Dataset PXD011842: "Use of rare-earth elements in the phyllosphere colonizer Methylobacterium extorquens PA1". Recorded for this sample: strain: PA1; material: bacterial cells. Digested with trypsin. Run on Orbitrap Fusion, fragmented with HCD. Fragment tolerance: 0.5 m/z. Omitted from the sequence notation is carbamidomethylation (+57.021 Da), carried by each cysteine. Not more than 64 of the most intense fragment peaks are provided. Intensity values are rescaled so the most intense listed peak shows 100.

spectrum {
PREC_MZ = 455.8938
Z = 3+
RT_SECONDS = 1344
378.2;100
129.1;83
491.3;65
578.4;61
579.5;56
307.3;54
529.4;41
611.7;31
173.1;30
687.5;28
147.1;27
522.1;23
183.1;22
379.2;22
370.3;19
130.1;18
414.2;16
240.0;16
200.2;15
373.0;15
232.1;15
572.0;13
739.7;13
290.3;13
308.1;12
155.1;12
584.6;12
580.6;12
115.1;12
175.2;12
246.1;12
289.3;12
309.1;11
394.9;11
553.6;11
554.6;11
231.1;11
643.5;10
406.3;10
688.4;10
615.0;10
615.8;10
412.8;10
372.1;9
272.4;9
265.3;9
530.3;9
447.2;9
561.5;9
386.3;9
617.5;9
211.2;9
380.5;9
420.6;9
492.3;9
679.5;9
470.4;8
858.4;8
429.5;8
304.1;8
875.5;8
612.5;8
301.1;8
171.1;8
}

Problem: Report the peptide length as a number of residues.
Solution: Peptide length = 13 residues.

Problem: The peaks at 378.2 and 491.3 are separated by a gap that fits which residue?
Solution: The spacing comes out at 113.1. That corresponds to leucine or isoleucine (L/I), residue mass 113.1.

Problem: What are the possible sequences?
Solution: AKGSLDDTSIACK [very high, 98%]

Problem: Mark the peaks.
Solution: 378.2 is y3; 129.1 is y1-H2O or b3^2+; 491.3 is y4; 578.4 is y5; 307.3 is y2; 687.5 is b7; 147.1 is y1; 183.1 is b2-NH3; 379.2 is y3 isotope; 200.2 is b2; 394.9 is b8^2+; 688.4 is b7 isotope; 492.3 is y4 isotope; 679.5 is y6; 875.5 is b9

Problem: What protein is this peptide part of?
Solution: OsmC family protein (BK022_15310, A0A1S1NZ19), residues 30 to 42; number of other genes with the same peptide: 1.

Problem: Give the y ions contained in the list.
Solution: y1, y2, y3, y4, y5 and y6.

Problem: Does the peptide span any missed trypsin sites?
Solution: 1: after K2.

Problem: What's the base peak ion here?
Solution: The peak at m/z 378.2 is assigned to y3, which represents the last 3 residues (ACK), charge 1+.